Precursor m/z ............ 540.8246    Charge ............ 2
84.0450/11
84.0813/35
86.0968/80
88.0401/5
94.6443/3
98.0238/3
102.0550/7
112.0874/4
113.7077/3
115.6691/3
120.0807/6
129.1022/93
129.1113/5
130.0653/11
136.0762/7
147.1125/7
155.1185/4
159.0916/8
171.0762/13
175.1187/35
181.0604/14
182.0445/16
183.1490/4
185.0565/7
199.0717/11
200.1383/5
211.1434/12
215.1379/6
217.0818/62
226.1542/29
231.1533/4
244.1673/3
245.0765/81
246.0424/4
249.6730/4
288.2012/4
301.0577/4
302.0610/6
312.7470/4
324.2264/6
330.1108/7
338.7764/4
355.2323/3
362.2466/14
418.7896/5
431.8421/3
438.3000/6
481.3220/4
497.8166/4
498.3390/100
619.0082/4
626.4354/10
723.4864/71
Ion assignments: 84.0450: imm E-H2O | 84.0813: imm K-NH3 | 86.0968: imm L/I | 88.0401: a1 | 102.0550: imm E | 112.0874: imm R-NH3 | 175.1187: y1 | 183.1490: internal LP-CO | 211.1434: internal LP | 217.0818: a2 | 226.1542: internal PK | 245.0765: b2 | 249.6730: y4++ | 288.2012: y2 | 324.2264: internal PLL | 362.2466: y6++ | 418.7896: y7++ | 498.3390: y4 | 626.4354: y5 | 723.4864: y6
Top hit: DELPKPLLR
Reliability: almost certain
PTMs: none; Backbone bonds with an ion: 6 of 8; Source protein: S1 RNA binding domain protein (BG04_2510, A0A0B6AUT3); Taxon: Priestia megaterium

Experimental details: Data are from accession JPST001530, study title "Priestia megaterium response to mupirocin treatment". The material is from Priestia megaterium NBRC 15308 = ATCC 14581. Recorded for this sample: strain: NBRC 15308 (ATCC 14581). Proteolysis was carried out with trypsin. The instrument was Q Exactive.